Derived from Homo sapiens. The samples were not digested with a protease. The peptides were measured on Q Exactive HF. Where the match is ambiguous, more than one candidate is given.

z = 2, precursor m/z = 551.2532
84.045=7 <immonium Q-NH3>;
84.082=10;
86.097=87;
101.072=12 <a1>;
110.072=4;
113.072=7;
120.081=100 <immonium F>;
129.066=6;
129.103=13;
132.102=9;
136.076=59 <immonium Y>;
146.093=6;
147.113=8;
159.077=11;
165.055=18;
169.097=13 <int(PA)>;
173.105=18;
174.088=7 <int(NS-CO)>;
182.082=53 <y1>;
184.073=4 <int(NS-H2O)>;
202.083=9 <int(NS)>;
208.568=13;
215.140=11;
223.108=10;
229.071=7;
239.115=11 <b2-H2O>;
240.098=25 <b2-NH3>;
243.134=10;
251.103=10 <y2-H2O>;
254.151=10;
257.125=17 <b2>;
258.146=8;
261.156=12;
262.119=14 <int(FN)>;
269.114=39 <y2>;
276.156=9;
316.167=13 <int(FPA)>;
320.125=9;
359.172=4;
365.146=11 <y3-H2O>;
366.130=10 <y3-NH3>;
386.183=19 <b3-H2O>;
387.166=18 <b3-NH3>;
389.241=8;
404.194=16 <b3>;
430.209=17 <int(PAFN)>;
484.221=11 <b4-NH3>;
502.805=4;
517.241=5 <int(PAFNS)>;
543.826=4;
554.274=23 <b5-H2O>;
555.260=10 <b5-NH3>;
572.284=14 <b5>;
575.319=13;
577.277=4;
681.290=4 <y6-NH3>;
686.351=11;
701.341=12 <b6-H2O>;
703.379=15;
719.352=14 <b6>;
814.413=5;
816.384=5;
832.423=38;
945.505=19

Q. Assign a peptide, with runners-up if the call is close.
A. QQFPAFNSY, 99%

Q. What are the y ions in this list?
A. y1 and y2.

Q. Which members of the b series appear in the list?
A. b2, b3, b5 and b6.

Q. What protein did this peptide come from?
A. E3 ubiquitin-protein ligase RNF10 (RNF10, Q8N5U6), residues 640 to 648.

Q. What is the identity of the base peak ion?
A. You are looking at immonium F at m/z 120.081, which corresponds to the immonium ion of phenylalanine.